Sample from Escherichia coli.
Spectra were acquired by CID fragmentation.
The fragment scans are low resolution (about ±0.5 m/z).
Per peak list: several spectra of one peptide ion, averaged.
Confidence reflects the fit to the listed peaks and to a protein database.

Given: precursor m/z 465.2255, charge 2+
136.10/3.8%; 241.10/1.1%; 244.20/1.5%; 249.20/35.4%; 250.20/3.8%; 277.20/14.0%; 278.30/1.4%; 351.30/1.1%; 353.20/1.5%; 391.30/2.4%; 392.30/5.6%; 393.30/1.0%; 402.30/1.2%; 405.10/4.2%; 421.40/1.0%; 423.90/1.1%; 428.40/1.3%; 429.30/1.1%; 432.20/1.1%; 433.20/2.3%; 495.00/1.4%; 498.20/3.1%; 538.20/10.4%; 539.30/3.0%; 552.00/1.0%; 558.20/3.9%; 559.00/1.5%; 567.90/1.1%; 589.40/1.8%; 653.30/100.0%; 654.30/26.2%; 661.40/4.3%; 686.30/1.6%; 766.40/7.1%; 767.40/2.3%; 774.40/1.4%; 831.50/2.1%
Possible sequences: {"YLDFM[+15.9949]PK": "secure, 99%"}
Calculated mass: 928.4364 Da
Intensity explained: 82%
Protein match: Starvation-sensing protein RspA (rspA, P38104)
Location: 188-194
Species: Escherichia coli
Fragment ions:
244.20,y2
391.30,y3
538.20,y4
653.30,y5
766.40,y6
277.20,b2
392.30,b3
539.30,b4
686.30,b5
249.20,a2
393.30,b3 isotope
654.30,y5 isotope
767.40,y6 isotope